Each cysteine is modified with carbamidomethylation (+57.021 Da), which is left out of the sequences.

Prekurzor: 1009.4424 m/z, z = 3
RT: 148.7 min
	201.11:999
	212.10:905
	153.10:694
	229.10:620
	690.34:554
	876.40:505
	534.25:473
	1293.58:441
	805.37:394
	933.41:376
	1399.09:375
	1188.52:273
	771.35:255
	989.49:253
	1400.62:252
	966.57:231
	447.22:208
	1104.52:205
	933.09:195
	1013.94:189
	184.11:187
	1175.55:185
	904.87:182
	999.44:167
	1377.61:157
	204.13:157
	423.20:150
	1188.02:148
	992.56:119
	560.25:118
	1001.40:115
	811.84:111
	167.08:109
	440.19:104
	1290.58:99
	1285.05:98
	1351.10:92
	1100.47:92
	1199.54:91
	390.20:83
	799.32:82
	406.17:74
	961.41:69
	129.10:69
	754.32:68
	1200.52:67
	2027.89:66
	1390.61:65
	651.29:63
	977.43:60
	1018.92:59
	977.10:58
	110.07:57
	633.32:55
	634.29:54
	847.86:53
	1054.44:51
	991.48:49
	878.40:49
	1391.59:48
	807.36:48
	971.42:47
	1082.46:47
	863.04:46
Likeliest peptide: PMPNPNPNHPSSSGSFSDADLADGVSGGEGK with an M+1 precursor, probability 90%
Cleavages seen: 18 of 30; Taxon: Homo sapiens; Measured neutral mass: 3025.305 Da (M+1 peak)
Peak identities:
204.13,y2
390.20,y4
447.22,y5
534.25,y6
633.32,y7
690.34,y8
805.37,y9
876.40,y10
989.49,y11
1104.52,y12
1175.55,y13
1290.58,y14
1377.61,y15
1013.94,y22²⁺
1082.46,y23²⁺
1188.02,y25²⁺
1293.58,y27²⁺
229.10,b2
440.19,b4
651.29,b6
999.44,b9
961.41,b19²⁺
1018.92,b20²⁺
129.10,y1-H2O
754.32,y16-NH3²⁺
1285.05,y27-NH3²⁺
1390.61,y29-NH3²⁺
201.11,a2
184.11,int(PN-CO)
212.10,int(PN)
560.25,int(PNPNH)
634.29,int(PNPNPN)
110.07,imm H
1188.52,y25²⁺ iso1

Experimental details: Sample origin: Homo sapiens. Experimental condition: material: cell line; strain: TYKNUCP. The digesting enzyme was trypsin. The method of fragmentation was HCD.